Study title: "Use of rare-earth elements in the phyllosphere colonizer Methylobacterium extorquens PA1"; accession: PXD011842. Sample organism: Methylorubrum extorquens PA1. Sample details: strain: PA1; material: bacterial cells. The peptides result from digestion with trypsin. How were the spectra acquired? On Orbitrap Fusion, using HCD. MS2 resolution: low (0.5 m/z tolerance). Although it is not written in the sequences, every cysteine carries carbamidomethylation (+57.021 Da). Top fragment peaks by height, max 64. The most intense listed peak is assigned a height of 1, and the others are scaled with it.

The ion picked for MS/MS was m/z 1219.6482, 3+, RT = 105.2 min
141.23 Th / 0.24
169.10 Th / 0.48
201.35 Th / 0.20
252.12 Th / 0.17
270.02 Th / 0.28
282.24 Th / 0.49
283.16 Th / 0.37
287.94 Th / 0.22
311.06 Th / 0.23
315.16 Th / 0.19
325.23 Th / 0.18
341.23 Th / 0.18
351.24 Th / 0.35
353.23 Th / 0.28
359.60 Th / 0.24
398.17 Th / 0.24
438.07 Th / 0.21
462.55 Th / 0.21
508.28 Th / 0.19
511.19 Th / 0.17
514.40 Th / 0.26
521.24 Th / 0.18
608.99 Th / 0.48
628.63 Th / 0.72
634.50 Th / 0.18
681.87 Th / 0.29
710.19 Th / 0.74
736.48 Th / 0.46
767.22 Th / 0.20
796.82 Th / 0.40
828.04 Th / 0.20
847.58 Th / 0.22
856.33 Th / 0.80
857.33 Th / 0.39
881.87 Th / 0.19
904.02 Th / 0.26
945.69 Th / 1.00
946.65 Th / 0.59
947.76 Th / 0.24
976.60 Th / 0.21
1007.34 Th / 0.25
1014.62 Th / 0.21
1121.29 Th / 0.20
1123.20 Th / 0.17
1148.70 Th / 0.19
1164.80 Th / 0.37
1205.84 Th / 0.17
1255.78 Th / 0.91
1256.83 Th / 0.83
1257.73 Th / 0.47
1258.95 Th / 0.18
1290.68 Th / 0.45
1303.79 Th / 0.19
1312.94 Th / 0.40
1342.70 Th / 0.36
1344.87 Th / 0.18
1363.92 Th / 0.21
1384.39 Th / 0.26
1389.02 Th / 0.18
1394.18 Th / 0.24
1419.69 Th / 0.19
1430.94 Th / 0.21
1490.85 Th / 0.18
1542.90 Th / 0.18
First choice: EASVPATTLHELIQAGADAAPALSSPGGVPLTFQALR, fairly high, 90%
Mods: none; Monoisotopic mass: 3655.9210 Da; Precursor mass error: +0.5 ppm; Bond coverage: 10 of 36; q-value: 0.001; Measured neutral mass: 3655.923 Da; Order not shown by the fragments: E1-A2, S3-L9, H10-I13, A15-A20, P21-A22, L23-S24, P26-V29, P30-T32, F33-R37
Peak assignments: b2 (201.35), y3-H2O (341.23), y12++ (628.63), y5 (634.50), b13++ (681.87), y17++ (856.33), y8 (945.69), y8 isotope (946.65), y12 (1255.78), y12 isotope (1256.83), y13 (1342.70), b13-H2O (1344.87), y28++ (1394.18), b14 (1490.85), y15 (1542.90)